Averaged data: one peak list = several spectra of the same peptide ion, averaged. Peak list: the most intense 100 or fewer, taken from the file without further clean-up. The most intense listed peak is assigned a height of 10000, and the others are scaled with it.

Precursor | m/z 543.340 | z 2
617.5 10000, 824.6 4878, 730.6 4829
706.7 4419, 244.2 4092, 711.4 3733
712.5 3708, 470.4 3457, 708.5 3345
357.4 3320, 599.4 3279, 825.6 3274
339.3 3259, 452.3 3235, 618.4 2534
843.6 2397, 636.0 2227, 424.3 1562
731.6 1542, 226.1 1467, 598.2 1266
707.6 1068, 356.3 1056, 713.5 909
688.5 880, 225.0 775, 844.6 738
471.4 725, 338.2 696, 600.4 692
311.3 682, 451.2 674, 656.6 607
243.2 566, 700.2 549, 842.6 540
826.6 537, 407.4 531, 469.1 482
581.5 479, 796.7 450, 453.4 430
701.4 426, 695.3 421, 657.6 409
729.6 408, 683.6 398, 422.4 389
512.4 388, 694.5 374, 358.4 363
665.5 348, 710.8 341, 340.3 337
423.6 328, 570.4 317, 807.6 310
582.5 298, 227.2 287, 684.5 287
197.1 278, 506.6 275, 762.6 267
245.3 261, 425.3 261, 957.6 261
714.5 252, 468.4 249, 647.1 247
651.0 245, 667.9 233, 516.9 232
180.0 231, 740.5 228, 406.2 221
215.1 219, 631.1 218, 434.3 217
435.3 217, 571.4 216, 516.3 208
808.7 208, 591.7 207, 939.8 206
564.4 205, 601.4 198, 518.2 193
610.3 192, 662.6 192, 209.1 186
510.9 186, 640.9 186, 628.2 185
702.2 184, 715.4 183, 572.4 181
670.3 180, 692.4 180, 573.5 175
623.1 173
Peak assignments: 244.2 is y2 +PK, 357.4 is y3 +L, 470.4 is y4 +L, 617.5 is y5 +F, 730.6 is y6 +L, 843.6 is y7 +L, 957.6 is y8 +N, 243.2 is b2 +QN, 356.3 is b3 +L, 729.6 is b6 +LFL, 842.6 is b7 +L, 226.1 is b2-17, 338.2 is b3-18, 452.3 is b4-17, 599.4 is b5-17, 824.6 is b7-18, 215.1 is a2, 339.3 is y3-18 or b3-17, 358.4 is y3 isotope, 471.4 is y4 isotope, 618.4 is y5 isotope, 731.6 is y6 isotope, 825.6 is b7-18 isotope, 844.6 is y7 isotope
Possible peptides:
* QNLLFLLPK: 99%
Modifications: none
Elemental formula: C53H88N12O12
Explained intensity: 57%
Bond coverage: 7 of 8
Species: Schizosaccharomyces pombe

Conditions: The analysed material came from Schizosaccharomyces pombe. Frag. method: CID. Low-resolution MS/MS; allow 0.5 m/z on fragment masses.